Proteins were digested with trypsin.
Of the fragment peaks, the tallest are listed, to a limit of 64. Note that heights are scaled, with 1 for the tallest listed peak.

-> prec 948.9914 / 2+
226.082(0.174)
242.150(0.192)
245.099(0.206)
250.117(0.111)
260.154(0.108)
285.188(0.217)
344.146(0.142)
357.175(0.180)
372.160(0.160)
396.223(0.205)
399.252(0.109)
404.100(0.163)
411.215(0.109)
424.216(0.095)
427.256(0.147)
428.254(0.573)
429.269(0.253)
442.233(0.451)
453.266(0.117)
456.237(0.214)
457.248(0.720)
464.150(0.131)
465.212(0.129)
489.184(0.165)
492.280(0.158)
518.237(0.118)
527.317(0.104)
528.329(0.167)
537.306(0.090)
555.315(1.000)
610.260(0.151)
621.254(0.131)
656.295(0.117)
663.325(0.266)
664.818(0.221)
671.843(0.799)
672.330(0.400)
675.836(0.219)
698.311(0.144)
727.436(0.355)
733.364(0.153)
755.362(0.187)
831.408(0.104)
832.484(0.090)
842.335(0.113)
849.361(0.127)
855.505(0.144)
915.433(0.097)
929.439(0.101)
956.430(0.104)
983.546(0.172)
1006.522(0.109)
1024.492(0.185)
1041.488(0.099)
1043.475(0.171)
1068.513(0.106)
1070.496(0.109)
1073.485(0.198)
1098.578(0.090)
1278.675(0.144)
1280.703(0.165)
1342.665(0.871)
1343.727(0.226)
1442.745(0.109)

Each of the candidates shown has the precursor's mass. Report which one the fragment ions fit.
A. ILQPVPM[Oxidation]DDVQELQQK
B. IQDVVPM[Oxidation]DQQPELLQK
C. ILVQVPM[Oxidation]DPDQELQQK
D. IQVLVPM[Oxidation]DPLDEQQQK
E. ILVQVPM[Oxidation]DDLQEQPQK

Answer: B

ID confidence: 99%
Fragment assignments: [(242.15, "b2"), (357.18, "b3"), (442.23, "int. QDVV"), (492.28, "y8++"), (527.32, "a5"), (537.31, "b5-H2O"), (555.32, "b5"), (663.33, "y11-NH3++"), (671.84, "y11++"), (727.44, "y6"), (855.51, "y7"), (983.55, "y8"), (1098.58, "y9"), (1278.68, "y11-CH4SO"), (1342.67, "y11")]